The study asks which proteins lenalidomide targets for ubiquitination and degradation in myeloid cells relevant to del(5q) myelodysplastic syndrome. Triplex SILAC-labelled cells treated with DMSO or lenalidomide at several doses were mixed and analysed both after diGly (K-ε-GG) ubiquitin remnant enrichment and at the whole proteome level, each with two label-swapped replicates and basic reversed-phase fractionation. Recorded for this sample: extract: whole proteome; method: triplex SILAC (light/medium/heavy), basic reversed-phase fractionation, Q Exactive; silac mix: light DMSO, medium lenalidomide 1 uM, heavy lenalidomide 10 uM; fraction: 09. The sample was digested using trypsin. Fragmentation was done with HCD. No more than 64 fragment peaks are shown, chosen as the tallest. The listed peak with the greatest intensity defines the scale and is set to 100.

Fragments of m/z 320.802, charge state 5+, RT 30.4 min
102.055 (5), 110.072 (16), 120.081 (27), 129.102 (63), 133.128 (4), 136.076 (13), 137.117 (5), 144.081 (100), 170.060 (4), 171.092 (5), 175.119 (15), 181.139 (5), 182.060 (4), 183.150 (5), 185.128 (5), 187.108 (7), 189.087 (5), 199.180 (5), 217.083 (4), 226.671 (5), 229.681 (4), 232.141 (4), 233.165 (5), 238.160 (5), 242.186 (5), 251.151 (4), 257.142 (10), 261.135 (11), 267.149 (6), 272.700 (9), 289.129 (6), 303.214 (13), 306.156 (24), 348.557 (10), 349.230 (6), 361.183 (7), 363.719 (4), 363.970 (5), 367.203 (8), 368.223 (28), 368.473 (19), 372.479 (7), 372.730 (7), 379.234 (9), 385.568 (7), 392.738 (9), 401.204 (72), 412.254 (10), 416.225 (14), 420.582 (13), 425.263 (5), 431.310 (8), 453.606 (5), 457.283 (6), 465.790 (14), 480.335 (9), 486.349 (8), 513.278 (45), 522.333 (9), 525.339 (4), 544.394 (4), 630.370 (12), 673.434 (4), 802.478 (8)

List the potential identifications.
{"LKVSELKEELKKR": "confident, 99%"}

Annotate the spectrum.
175.119 -> y1+, 303.214 -> y2+, 431.310 -> y3+, 544.394 -> y4+, 272.700 -> y4++, 673.434 -> y5+, 802.478 -> y6+, 465.790 -> y7++, 522.333 -> y8++, 348.557 -> y8+++, 630.370 -> y10++, 420.582 -> y10+++, 453.606 -> y11+++, 242.186 -> b2+, 392.738 -> y6-H2O++, 102.055 -> imm(E)

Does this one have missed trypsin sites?
Count: 4. Location: after K2, K7, K11 and K12.

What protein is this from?
Heterogeneous nuclear ribonucleoprotein U (HNRNPU, Q00839), residues 11 to 23.

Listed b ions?
b2.